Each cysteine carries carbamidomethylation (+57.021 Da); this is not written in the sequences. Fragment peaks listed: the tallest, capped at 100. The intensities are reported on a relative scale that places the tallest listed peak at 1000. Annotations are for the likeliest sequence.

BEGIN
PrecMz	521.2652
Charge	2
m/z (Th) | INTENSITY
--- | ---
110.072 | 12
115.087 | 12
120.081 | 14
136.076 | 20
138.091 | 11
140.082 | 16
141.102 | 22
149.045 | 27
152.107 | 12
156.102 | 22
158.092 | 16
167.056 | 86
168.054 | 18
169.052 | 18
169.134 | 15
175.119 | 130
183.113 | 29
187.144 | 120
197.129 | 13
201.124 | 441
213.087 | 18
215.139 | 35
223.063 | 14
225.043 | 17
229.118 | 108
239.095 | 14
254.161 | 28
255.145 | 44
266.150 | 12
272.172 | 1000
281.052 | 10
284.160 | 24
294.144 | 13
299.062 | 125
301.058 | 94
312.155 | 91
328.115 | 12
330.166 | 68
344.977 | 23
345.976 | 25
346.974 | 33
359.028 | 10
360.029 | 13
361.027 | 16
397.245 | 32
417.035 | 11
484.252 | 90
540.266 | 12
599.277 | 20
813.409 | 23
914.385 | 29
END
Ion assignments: 175.119 y1 +R, 272.172 y2 +P, 484.252 y4 +PD, 599.277 y5 +N[Deamidated], 813.409 y7 +TL, 229.118 b2 +DL, 330.166 b3 +T, 158.092 y1-NH3, 254.161 y2-H2O, 255.145 y2-NH3, 312.155 b3-H2O, 540.266 b5-H2O, 201.124 a2, 187.144 int LT-CO, 197.129 int LT-H2O, 213.087 int N[Deamidated]P, 215.139 int LT, 328.115 int N[Deamidated]PD
Peptide: DLTLN[Deamidated]PDPR (99%)
PTMs: deamidation on N5
Formula: C44H72N12O17
Precursor mass error: +1.9 ppm
Matched intensity: 73%
Cleavages seen: 6 of 8
Precursor neutral mass: 1040.516 Da
Stretches of unproven order: D1-L2, P6-D7

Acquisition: The specimen is from Rattus norvegicus. Sample details: method: nanoLC-MS/MS, data-dependent acquisition, label-free. Proteins were proteolysed with trypsin.